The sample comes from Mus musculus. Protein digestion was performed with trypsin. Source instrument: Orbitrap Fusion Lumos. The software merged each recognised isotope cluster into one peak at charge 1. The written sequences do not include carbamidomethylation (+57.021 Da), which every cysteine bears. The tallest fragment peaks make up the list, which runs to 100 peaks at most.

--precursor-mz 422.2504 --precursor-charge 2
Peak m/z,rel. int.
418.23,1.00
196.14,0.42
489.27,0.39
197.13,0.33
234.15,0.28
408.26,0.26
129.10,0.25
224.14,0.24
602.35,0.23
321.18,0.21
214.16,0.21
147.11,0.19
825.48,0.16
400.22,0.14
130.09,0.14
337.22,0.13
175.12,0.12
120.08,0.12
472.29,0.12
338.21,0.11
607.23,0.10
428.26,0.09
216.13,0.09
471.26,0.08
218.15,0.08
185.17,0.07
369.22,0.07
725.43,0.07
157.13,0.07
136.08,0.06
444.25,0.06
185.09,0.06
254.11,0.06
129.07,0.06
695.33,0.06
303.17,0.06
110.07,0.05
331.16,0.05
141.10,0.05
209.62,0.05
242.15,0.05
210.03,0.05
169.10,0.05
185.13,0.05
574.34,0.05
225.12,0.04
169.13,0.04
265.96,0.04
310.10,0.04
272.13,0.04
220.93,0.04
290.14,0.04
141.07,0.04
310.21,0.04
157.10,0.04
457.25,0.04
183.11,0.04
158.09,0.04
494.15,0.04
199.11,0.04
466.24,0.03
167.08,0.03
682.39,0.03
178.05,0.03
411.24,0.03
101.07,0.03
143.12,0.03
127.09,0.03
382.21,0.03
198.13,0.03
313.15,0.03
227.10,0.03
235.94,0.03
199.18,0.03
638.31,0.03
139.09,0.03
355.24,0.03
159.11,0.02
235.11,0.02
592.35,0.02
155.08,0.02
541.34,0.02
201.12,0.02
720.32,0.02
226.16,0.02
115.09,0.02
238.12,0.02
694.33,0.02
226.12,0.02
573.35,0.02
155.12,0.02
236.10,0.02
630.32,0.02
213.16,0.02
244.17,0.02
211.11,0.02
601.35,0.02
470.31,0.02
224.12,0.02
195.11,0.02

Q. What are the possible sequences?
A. QLLAPSSK (99%)

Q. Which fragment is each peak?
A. 418.23 is y4, 489.27 is y5, 234.15 is y2, 408.26 is b4-H2O, 129.10 is y1-H2O, 224.14 is b2-H2O, 602.35 is y6, 321.18 is y3, 214.16 is a2, 147.11 is y1, 400.22 is y4-H2O, 130.09 is y1-NH3, 337.22 is b3-H2O, 338.21 is b3-NH3, 216.13 is y2-H2O, 471.26 is y5-H2O, 157.13 is int LA-CO, 185.09 is int PS, 254.11 is int PSS-H2O, 303.17 is y3-H2O, 141.10 is int AP-CO, 209.62 is y4(2+), 242.15 is b2, 169.10 is int AP, 185.13 is int LA, 225.12 is b2-NH3, 272.13 is int PSS, 157.10 is int PS-CO, 167.08 is int PS-H2O, 101.07 is a1, 355.24 is b3, 592.35 is b6-H2O

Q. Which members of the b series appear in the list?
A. b2 and b3.

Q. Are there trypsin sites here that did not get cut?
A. The peptide contains none.